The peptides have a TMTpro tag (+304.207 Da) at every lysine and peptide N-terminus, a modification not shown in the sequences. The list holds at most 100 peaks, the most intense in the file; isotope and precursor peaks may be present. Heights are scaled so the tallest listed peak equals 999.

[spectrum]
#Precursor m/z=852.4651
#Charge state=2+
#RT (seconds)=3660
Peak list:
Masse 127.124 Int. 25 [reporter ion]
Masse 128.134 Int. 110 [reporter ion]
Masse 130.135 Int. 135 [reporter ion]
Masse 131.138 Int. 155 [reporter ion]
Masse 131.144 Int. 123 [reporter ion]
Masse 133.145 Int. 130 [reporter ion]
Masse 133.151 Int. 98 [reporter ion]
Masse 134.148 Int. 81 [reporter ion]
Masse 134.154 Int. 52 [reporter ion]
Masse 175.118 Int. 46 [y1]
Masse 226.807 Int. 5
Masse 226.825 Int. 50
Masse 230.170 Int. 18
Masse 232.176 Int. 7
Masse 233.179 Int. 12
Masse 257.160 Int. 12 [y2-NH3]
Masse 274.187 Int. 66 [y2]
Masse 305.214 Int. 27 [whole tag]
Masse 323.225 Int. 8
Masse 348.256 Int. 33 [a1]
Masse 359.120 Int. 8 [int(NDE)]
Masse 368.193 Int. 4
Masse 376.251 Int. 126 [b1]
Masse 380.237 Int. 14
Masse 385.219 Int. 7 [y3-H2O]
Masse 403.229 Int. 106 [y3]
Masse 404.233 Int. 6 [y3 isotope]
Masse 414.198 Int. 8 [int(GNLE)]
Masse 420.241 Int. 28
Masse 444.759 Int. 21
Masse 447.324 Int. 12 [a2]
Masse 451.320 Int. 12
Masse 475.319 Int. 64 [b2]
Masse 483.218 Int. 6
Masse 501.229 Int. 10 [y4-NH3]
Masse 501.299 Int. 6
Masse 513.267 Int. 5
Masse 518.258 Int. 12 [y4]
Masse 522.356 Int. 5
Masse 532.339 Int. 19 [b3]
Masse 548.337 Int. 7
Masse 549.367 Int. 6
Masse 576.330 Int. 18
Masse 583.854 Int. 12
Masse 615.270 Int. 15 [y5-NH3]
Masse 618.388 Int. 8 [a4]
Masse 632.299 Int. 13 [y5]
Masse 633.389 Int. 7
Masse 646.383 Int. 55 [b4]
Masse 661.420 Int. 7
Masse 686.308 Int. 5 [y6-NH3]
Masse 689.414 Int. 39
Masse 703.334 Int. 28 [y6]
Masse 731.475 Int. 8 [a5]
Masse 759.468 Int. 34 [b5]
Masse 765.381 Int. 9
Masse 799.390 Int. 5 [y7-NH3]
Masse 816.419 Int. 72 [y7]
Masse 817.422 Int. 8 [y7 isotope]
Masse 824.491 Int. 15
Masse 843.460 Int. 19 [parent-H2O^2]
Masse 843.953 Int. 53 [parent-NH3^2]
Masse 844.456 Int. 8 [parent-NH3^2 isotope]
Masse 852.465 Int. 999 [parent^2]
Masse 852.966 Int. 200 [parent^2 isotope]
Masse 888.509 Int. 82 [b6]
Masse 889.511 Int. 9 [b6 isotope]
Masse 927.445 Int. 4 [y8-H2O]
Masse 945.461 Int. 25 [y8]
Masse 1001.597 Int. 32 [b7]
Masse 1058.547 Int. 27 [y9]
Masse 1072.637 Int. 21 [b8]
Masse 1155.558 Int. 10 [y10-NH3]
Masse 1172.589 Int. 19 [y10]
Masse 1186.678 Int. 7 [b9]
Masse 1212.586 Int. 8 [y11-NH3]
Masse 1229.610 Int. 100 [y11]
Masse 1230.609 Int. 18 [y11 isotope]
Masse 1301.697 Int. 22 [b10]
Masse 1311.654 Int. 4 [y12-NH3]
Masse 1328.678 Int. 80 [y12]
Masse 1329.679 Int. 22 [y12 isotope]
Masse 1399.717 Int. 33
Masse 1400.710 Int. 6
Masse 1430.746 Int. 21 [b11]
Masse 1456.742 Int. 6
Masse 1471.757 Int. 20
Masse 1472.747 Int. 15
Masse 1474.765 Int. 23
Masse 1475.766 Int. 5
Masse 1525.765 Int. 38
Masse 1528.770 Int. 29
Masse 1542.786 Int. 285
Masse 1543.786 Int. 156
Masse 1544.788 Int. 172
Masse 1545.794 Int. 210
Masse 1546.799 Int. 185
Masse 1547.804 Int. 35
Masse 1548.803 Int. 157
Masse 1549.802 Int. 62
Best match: AVGNLELANDEVR (0.99)
Monoisotopic mass: 1702.9175 Da
Observed mass: 1702.916 Da

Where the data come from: Enzyme used for proteolysis: trypsin. Measurements were performed with Orbitrap Fusion Lumos as the instrument.